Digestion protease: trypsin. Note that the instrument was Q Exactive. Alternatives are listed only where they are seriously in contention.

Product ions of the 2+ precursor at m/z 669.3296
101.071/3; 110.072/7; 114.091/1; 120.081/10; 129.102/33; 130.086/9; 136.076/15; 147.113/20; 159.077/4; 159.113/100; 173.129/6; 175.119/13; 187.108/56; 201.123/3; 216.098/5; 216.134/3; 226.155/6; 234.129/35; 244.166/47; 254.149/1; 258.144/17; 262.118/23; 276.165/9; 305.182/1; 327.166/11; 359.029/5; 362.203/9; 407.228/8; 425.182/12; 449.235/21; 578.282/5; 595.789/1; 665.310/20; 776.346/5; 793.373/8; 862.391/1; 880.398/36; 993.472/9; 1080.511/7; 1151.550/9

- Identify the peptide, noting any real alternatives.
  SVASLSQSESGASK (confidence 0.99)

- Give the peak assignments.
  101.071: imm Q, 129.102: y1-H2O, 130.086: y1-NH3, 147.113: y1, 159.077: int(AS), 159.113: a2, 173.129: int(SL-CO), 187.108: b2, 201.123: int(SL), 216.098: int(SQ), 216.134: y2-H2O, 258.144: b3, 305.182: y3, 327.166: b4-H2O, 362.203: y4, 449.235: y5, 578.282: y6, 665.310: y7, 776.346: y8-NH3, 793.373: y8, 862.391: y9-H2O, 880.398: y9, 993.472: y10, 1080.511: y11, 1151.550: y12

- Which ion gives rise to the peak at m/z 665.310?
  The peak at m/z 665.310 belongs to y7, i.e. the last 7 residues (SESGASK), charge 1+.

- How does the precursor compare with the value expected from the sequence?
  The calculated m/z equals 669.3308; accordingly, the error equals -1.8 ppm.

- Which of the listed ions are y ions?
  y1, y3, y4, y5, y6, y7, y8, y9, y10, y11 and y12.